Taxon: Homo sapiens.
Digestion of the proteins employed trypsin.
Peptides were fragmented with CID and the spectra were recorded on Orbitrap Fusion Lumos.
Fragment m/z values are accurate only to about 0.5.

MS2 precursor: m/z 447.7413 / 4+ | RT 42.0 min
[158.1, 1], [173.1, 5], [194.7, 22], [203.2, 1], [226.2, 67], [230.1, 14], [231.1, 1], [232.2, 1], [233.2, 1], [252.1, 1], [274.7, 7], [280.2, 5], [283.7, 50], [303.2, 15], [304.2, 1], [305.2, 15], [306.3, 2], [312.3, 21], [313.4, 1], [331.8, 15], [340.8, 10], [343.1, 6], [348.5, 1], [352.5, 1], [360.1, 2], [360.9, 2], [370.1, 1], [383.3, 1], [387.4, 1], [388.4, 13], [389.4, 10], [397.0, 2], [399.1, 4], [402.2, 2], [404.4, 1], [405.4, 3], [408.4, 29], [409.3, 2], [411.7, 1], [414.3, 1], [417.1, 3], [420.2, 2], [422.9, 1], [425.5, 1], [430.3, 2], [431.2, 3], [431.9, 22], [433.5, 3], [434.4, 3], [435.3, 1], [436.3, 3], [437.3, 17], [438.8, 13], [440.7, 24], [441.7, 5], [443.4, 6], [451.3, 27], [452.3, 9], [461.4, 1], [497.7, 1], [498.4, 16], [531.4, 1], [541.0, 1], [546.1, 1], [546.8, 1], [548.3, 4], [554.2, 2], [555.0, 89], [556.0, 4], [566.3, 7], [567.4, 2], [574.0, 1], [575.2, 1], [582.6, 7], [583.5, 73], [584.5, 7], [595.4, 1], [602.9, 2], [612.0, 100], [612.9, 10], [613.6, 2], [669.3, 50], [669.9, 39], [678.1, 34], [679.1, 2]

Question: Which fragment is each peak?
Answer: {"451.3": "y1 +K[+304.2071]", "226.2": "y1^2", "566.3": "y2 +D", "283.7": "y2^2", "312.3": "y3^2 +G", "340.8": "y4^2 +G", "498.4": "b5^2", "555.0": "b6^2 +L", "583.5": "b7^2 +G", "612.0": "b8^2 +G", "408.4": "b8^3", "669.3": "b9^2 +D", "388.4": "y5-H2O^2", "452.3": "y1+i", "567.4": "y2+i"}

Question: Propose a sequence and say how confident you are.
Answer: C[+45.9877]K[+304.2071]HFELGGDK[+304.2071] (prob. 0.99)

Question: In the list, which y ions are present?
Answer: y1, y2, y3 and y4.

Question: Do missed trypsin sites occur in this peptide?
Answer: 1, on the C-terminal side of K2.

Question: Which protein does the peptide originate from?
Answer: Large ribosomal subunit protein eL42 (RPL36A, P83881), residues 88 to 97; the same sequence is also encoded elsewhere (other genes: 1).